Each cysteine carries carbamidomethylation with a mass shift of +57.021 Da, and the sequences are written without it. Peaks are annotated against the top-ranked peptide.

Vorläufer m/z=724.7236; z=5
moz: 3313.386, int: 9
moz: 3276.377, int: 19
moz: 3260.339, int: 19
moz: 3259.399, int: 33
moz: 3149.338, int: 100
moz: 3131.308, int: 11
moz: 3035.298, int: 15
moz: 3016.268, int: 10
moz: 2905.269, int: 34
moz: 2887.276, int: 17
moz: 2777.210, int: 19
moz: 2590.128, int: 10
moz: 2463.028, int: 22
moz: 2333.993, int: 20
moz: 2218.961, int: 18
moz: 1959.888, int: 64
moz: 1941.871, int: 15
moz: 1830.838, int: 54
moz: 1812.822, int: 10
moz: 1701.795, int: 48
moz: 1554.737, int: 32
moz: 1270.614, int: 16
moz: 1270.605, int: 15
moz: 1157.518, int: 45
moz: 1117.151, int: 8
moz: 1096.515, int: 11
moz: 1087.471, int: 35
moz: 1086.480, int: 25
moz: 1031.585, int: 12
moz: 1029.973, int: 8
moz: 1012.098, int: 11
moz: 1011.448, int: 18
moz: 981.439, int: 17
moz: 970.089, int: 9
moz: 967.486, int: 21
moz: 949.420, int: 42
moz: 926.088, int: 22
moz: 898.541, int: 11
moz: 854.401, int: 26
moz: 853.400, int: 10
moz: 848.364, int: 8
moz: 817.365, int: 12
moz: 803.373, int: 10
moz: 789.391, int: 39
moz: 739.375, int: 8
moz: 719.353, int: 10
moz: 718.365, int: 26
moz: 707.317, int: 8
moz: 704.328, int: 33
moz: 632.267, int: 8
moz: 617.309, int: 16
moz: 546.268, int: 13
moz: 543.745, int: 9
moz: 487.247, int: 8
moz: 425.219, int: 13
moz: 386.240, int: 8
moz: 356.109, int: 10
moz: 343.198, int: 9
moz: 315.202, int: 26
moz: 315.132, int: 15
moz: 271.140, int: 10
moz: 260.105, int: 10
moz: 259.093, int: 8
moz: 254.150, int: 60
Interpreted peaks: {"y(3) +APK": 315.202, "y(4) +A": 386.240, "y(5) +C": 546.268, "y(6) +A": 617.309, "y(7) +T": 718.365, "y(8) +A": 789.391, "y(9) +C": 949.420, "y(10) +H": 1086.480, "y(10)^2": 543.745, "y(11) +A": 1157.518, "y(12) +L": 1270.605, "y(13)^2 +H": 704.328, "y(14) +F": 1554.737, "y(15) +F": 1701.795, "y(16) +E": 1830.838, "y(17) +E": 1959.888, "y(18)^2 +V": 1029.973, "y(19) +C": 2218.961, "y(20) +D": 2333.993, "y(25)^3": 926.088, "y(26) +E": 2905.269, "y(27)^3 +E": 1012.098, "y(28) +D": 3149.338, "b(4)": 343.198, "b(22)": 2463.028, "y(16)-H2O": 1812.822, "y(17)-H2O": 1941.871, "y(26)-H2O": 2887.276, "y(27)-H2O": 3016.268, "y(28)-H2O": 3131.308, "y(29)-H2O": 3259.399, "y(29)-NH3": 3260.339, "b(3)-H2O": 254.150, "b(11)-H2O": 1011.448, "int(EE)": 259.093, "int(CV)": 260.105, "int(AAQ)": 271.140, "int(AQD)": 315.132}
Leading candidate: VTAAQDEEGGAKEDCVEEFFHLAHCATACAAPK - 99%
Modifications: only the fixed ones; Formula: C152H231N43O54S3; Calculated mass: 3618.5814 Da; Mass error: +0.1 ppm; Share of listed intensity explained: 74%; Bonds covered: 23 of 32; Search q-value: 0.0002; Protein match: Cytochrome b-c1 complex subunit 6, mitochondrial (BJF96_g2868, A0A2J8C9Y4); Precursor neutral mass: 3618.582 Da; Order taken from the database: V1-A4, G9-E13, A31-K33

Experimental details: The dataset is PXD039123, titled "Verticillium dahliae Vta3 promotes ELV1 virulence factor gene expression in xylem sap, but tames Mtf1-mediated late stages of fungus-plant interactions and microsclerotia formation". Sample from Verticillium dahliae JR2. Sample details: strain: JR2; material: mycelium; medium: potato dextrose medium; time: 5 days growth; extract: GFP-Trap pull-down eluate. The peptides result from digestion with trypsin. MS/MS acquired on Q Exactive HF. The peak lists were processed by MaxQuant, which moves fragments of known charge to their 1+ m/z.